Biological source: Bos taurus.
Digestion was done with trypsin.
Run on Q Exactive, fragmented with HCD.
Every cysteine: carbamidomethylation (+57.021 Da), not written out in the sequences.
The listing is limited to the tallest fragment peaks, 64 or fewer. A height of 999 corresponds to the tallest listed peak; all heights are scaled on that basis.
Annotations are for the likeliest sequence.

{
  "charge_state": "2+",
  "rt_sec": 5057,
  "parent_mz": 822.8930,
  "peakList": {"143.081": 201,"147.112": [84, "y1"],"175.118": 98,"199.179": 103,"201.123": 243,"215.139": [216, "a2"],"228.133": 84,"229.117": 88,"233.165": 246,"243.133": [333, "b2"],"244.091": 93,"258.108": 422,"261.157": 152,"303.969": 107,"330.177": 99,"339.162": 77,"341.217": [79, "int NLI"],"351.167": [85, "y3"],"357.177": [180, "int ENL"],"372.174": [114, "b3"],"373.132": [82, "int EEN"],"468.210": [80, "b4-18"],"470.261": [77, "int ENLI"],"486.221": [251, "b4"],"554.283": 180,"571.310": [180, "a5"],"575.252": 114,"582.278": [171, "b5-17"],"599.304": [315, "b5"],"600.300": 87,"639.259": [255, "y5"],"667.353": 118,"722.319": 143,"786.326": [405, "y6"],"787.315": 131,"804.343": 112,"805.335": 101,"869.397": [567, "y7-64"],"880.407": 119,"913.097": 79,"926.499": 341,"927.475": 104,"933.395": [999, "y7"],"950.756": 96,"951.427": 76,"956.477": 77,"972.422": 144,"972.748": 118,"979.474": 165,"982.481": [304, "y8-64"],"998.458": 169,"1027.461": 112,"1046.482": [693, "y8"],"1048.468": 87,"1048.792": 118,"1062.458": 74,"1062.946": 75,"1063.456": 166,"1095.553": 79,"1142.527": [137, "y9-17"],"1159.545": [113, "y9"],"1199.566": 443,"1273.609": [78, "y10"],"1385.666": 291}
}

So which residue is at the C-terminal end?
It is lysine (K).

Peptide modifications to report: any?
Yes, the peptide carries oxidation on M11.

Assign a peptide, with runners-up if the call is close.
LEENLIFFCQM[Oxidation]GK
Probability correct: 0.99